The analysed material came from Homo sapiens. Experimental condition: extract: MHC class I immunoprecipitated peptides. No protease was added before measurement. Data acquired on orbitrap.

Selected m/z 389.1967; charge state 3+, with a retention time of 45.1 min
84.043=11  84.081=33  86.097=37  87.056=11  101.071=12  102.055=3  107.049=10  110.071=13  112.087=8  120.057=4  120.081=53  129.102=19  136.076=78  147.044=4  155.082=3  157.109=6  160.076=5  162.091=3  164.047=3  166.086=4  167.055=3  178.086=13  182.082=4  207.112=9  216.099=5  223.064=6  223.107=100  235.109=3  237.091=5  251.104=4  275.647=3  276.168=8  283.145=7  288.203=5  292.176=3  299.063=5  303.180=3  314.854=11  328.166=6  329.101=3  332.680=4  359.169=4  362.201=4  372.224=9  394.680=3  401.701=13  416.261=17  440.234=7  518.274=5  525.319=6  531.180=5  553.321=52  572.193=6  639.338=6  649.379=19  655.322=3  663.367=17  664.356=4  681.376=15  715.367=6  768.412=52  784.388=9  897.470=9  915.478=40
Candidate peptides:
1) SYFSQHQRI 0.99
Molecular formula: C52H76N16O15
Calculated monoisotopic mass: 1164.5676 Da
Error: +0.6 ppm
Matched intensity: 62%
Protein match: Zinc finger protein 829 (ZNF829, Q3KNS6)
Residues: 225-233
Observed mass: 1164.568 Da
Order taken from the database: S1-Y2, R8-I9
Peak labels: 223.107 -> a2; 136.076 -> immonium Y; 120.081 -> immonium F; 768.412 -> y6; 553.321 -> y4; 915.478 -> y7; 86.097 -> immonium L/I; 416.261 -> y3; 681.376 -> y5; 110.071 -> immonium H; 101.071 -> immonium Q; 207.112 -> int FS-CO; 897.470 -> y7-H2O; 112.087 -> immonium R-NH3; 288.203 -> y2; 216.099 -> int SQ; 251.104 -> b2; 664.356 -> y5-NH3; 332.680 -> y5-NH3++; 235.109 -> int FS